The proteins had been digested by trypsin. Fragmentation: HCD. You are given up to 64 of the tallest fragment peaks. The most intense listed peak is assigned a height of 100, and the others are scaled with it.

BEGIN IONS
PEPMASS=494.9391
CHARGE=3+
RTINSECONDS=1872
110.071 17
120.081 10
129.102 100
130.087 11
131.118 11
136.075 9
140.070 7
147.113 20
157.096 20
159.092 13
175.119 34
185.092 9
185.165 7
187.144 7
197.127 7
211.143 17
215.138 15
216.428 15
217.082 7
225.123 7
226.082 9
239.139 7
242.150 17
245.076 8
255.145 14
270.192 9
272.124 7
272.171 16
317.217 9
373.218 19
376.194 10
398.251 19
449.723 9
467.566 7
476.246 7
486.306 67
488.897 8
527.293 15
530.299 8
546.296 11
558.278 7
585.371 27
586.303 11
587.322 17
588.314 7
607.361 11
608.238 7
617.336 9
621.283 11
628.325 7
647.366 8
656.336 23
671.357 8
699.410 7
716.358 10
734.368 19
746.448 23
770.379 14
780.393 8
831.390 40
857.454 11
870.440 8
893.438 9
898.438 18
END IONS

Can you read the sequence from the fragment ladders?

Converting the precursor at m/z 494.9391 (3+) to neutral mass gives 1481.795 Da.

Start at 19.018 (water plus a proton) and follow the y series from the C-terminus:
y1 175.119: +156.101 = R
y2 272.171: +97.052 = P
y3 373.218: +101.047 = T
y4 486.306: +113.088 = L/I
y5 585.371: +99.065 = V
From: last y ion; to: whole peptide (MH+); difference: 897.43 = a gap that this step does not resolve

Here is the b series, read from the N-terminus and starting from a proton (1.007):
b2 270.192: +269.185 = maybe L/I + R; order not shown
b3 398.251: +128.059 = Q
b4 527.293: +129.042 = E
b5 656.336: +129.043 = E
b6 770.379: +114.043 = N
b7 898.438: +128.059 = Q

That gives <gap 269.185>QEENQVLTPR; these steps do not settle the rest. Leu and Ile weigh the same, so both are written L.

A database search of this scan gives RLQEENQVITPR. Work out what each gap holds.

Gap 269.185 -> RL (269.185)
Peptide mass: 1481.795 Da (calculated).

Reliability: almost certain
Matched peaks:
175.12 y1
272.17 y2
373.22 y3
486.31 y4
585.37 y5
270.19 b2
398.25 b3
527.29 b4
656.34 b5
770.38 b6
898.44 b7
449.72 b7²⁺
255.15 y2-NH3
870.44 a7